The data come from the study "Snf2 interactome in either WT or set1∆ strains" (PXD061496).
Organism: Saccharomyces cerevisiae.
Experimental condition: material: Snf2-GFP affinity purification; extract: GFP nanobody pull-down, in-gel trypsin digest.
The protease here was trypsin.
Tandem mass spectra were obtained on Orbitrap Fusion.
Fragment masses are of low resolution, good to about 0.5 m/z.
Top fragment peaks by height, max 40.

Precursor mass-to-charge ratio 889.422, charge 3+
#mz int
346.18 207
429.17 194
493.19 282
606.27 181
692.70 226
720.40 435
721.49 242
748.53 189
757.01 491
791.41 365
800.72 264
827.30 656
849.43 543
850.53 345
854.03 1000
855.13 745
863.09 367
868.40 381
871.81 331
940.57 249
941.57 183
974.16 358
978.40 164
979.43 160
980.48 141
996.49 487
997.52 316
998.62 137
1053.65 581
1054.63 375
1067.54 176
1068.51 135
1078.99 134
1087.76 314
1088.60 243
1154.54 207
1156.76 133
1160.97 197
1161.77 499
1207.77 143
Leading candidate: YIH[Carbamidomethyl]LNELLTNDESAFENLM[Oxidation]GNR
Certainty: very weak, 30%
Other candidates: YIHLNE[Carbamidomethyl]LLTNDESAFENLM[Oxidation]GNR, very weak, 20%; [Carbamidomethyl]-YIHLNELLTNDESAFENLM[Oxidation]GNR, very weak, 20%; another sequence or form, very weak, 30%
The doubt is over which residue is modified.
Assigned peaks (first sequence): y3 = 346.18; y4 = 493.19; y5 = 606.27; b11++ = 692.70; y6 = 720.40; y6 M+1 = 721.49; y13++ or b12++ = 757.01; b13-H2O++ or y20-H2O+++ = 791.41; b13++ = 800.72; y7 = 849.43; y7 M+1 = 850.53; b7 = 940.57; b7 M+1 = 941.57; b16++ = 974.16; y8-H2O = 978.40; y8 = 996.49; y8 M+1 = 997.52; b8 = 1053.65; b8 M+1 = 1054.63; y9 = 1067.54; y9 M+1 = 1068.51; b18++ = 1087.76; y10 = 1154.54; b19++ = 1160.97